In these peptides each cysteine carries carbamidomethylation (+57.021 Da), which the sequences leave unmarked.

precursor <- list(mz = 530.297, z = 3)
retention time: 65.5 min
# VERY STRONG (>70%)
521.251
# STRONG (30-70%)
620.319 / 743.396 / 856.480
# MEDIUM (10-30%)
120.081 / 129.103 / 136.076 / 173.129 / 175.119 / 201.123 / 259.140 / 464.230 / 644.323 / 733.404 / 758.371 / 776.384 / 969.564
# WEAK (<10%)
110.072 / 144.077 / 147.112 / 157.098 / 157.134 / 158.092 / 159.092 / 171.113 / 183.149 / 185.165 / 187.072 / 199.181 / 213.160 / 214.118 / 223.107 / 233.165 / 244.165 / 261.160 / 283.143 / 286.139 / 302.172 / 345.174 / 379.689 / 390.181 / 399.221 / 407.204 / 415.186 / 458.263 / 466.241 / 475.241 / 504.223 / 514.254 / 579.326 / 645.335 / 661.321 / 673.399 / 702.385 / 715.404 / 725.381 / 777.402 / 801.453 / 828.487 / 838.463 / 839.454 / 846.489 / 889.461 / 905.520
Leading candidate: KTDIGEVLLVGGMTR
How sure: high, 99%
Chemical formula: C68H121N19O22S | Monoisotopic mass: 1587.8654 Da | Matched intensity: 66% | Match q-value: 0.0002 | Measured neutral mass: 1587.869 Da | Order taken from the database: K1-D3, G5-E6, M13-T14
Fragment ions:
mz,ion
129.103,int VG-CO
157.098,int VG
158.092,y1-NH3
171.113,int IG
175.119,y1
185.165,int VL-CO
187.072,int GE
213.160,int VL
214.118,int VGG
259.140,y2-NH3
286.139,int DIG
345.174,b3
390.181,y3-NH3
407.204,y3
415.186,int DIGE
458.263,b4
464.230,y4
504.223,y5-NH3
521.251,y5
620.319,y6
644.323,b6
715.404,a7
725.381,b7-H2O
733.404,y7
743.396,b7
828.487,a8
838.463,b8-H2O
839.454,b8-NH3
846.489,y8
856.480,b8
969.564,b9
Another precursor seems to contribute: SLTPWWNR [z=2] - b2 201.123, b3 302.172, b4 399.221, y3 475.241, y4 661.321, y5 758.371

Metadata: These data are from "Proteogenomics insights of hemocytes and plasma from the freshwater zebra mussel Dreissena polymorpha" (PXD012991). This sample is of Dreissena polymorpha origin. The sample was digested using trypsin. Spectra were acquired on Q Exactive.